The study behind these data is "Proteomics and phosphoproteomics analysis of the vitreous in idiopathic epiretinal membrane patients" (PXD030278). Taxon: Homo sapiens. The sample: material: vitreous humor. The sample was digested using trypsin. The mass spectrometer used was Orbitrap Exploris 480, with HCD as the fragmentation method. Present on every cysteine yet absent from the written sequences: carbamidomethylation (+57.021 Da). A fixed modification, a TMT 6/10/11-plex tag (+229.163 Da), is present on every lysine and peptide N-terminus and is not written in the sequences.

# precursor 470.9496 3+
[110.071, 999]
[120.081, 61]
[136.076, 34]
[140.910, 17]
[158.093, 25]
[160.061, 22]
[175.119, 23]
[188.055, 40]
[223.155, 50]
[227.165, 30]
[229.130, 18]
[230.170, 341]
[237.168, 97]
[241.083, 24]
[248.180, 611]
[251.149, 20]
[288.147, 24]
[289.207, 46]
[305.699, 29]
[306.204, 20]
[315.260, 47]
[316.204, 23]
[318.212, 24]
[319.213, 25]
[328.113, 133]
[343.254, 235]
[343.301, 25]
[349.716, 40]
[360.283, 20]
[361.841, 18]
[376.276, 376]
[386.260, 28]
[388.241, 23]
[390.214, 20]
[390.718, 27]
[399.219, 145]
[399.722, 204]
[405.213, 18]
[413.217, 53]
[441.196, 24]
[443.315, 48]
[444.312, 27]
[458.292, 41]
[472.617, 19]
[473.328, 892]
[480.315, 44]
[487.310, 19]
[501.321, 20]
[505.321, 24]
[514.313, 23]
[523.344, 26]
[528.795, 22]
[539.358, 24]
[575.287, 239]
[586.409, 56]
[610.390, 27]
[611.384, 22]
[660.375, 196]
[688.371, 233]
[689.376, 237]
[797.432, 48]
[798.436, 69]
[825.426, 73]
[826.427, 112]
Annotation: {"376.276": "y1 +K", "473.328": "y2 +P", "237.168": "y2++", "586.409": "y3 +L", "688.371": "b4", "825.426": "b5 +H", "413.217": "b5++", "289.207": "a1", "660.375": "a4", "797.432": "a5", "223.155": "int. HL-CO", "251.149": "int. HL", "110.071": "immonium H", "230.170": "tag ion"}
Top candidate: SIEEHLPK
Estimated confidence: favoured
Neutral mass: 1409.827 Da